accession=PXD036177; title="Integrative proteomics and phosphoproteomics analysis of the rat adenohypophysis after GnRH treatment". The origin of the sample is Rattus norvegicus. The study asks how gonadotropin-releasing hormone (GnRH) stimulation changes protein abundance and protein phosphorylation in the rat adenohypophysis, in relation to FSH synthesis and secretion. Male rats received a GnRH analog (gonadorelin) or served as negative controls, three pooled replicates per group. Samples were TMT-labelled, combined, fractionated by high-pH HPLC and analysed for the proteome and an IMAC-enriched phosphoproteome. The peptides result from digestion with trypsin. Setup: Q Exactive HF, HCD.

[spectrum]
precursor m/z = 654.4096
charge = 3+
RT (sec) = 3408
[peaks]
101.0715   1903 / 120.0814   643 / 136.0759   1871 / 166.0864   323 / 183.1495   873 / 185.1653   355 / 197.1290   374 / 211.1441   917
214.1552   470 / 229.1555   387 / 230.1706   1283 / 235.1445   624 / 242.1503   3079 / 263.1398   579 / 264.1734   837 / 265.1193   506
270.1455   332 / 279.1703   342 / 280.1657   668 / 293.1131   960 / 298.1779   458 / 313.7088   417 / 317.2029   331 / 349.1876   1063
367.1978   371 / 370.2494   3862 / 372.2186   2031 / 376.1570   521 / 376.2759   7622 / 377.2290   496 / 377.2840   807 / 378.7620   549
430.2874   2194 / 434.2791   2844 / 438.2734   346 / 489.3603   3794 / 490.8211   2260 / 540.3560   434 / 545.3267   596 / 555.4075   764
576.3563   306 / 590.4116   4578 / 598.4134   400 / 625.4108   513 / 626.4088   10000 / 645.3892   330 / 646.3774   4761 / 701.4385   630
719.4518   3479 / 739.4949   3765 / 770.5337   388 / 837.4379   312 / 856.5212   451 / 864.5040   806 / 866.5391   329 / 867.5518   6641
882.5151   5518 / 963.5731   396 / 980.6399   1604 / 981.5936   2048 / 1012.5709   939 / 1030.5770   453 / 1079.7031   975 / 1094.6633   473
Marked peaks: 376.28 = y1 +K(+229.16), 489.36 = y2 +L, 590.41 = y3 +T, 719.45 = y4 +E, 882.52 = y5 +Y, 1094.66 = y7 +IV, 317.20 = b1 +(+229.16)-S, 430.29 = b2 +I, 626.41 = b4 +PV, 739.49 = b5 +I, 867.55 = b6 +Q, 980.64 = b7 +I, 1079.70 = b8 +V, 701.44 = y4-H2O, 864.50 = y5-H2O, 963.57 = y6-H2O, 598.41 = a4, 183.15 = internal IP-CO, 197.13 = internal PV, 211.14 = internal IP, 214.16 = internal IQ-CO, 235.14 = internal VY-CO, 242.15 = internal IQ, 263.14 = internal VY, 265.12 = internal YE-CO, 293.11 = internal YE, 438.27 = internal PVIQ, 101.07 = immonium Q, 136.08 = immonium Y, 230.17 = cleaved tag
Top hit: (+229.16)-SIPVIQIVYETLK(+229.16)
Certainty: 0.99
Mods: a TMT 6/10/11-plex tag on the N-terminus and a TMT 6/10/11-plex tag on K13
Chemical formula: C87[13C]8H159N17[15N]2O24
Calculated mass: 1960.2014 Da
Protein: ATP-dependent RNA helicase DDX1 (Ddx1, Q641Y8)
Organism: Rattus norvegicus
Neutral mass: 1960.207 Da
Termini: one end was not made by the enzyme
Residues the ladder does not order: P3-V4